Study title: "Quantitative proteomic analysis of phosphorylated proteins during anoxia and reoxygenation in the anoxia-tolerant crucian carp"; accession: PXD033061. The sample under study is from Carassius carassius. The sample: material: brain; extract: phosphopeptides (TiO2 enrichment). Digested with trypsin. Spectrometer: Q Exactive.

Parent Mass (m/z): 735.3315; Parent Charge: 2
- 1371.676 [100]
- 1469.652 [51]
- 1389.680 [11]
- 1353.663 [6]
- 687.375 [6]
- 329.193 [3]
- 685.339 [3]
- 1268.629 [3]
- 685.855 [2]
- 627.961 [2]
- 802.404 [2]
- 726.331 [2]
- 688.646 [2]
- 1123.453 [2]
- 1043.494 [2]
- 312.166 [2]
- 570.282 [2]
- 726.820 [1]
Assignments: 329.193 = y3 +PGR, 687.375 = y7, 802.404 = y8 +D, 312.166 = y3-NH3, 570.282 = b5-H3PO4, 1043.494 = b10-H3PO4, 1123.453 = b10-H2O, 726.331 = p-H2O++, 726.820 = p-NH3++, 1469.652 = p
Best hit: MRVNS[+79.9663]DSASLPGR (prob. 90%)
Modifications: phosphorylation on S5
Monoisotopic mass: 1468.6494 Da
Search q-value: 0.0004
Measured neutral mass: 1468.648 Da